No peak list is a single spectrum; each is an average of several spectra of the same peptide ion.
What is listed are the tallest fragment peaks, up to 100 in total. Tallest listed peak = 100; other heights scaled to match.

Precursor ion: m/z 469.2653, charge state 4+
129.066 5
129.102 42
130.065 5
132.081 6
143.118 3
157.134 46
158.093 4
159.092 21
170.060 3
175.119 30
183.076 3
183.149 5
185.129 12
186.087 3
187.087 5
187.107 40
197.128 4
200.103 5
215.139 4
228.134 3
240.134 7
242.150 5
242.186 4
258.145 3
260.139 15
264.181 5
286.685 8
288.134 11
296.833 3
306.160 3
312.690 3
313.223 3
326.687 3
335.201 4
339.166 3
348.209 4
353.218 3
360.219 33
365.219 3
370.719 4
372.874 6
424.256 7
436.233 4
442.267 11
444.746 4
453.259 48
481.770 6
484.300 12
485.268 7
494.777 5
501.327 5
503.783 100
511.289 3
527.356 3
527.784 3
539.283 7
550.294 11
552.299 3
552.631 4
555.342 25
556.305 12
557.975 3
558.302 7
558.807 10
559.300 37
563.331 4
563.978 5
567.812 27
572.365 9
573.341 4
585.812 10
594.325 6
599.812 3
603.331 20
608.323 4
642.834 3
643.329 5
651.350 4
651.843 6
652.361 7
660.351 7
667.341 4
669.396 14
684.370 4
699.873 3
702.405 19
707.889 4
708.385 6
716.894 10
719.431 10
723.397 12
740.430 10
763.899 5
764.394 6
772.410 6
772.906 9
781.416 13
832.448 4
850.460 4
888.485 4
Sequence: ALKELNAQTWFAGLRR (secure, 99%)
Formula: C85H136N26O22 | Calculated mass: 1873.0323 Da | Bonds covered: 13 of 15 | Protein: Phosphoadenosine 5'-phosphosulfate reductase (cysH, P17854) | Position in protein: 143-158 | Stretches of unproven order: A1-L2, G13-L14
Assignments:
int(AG) 129.066
a2 157.134
y1-NH3 158.093
immonium W 159.092
y1 175.119
b2 185.129
int(NA) 186.087
int(AQ) 200.103
int(LN) 228.134
int(KE-H2O) 240.134
int(AGL) 242.150
int(LK) 242.186
int(KE) 258.145
int(TW-CO) 260.139
y5++ 286.685
int(TW) 288.134
b3 313.223
b6-NH3++ 326.687
b6++ 335.201
y6++ 360.219
b7++ 370.719
b4-H2O 424.256
b4 442.267
y7-NH3++ 444.746
y7++ 453.259
y4-NH3 484.300
b9++ 485.268
y8-H2O++ 494.777
y4 501.327
y8++ 503.783
y9-H2O++ 558.807
y9-NH3++ 559.300
y14+++ 563.978
y9++ 567.812
y5 572.365
y10-H2O++ 594.325
y10++ 603.331
b11-NH3++ 643.329
y11-H2O++ 651.350
b11++ 651.843
b6-NH3 652.361
y11++ 660.351
b6 669.396
y6-NH3 702.405
y12-H2O++ 707.889
y12-NH3++ 708.385
y12++ 716.894
y6 719.431
b7-NH3 723.397
b7 740.430
b14-NH3++ 763.899
b14-NH3++ isotope 764.394
b14++ 772.410
y13-NH3++ 772.906
y13++ 781.416
b15++ 850.460
y7-NH3 888.485

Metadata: In terms of species, the sample is from Escherichia coli. The technique used to fragment the peptides was HCD.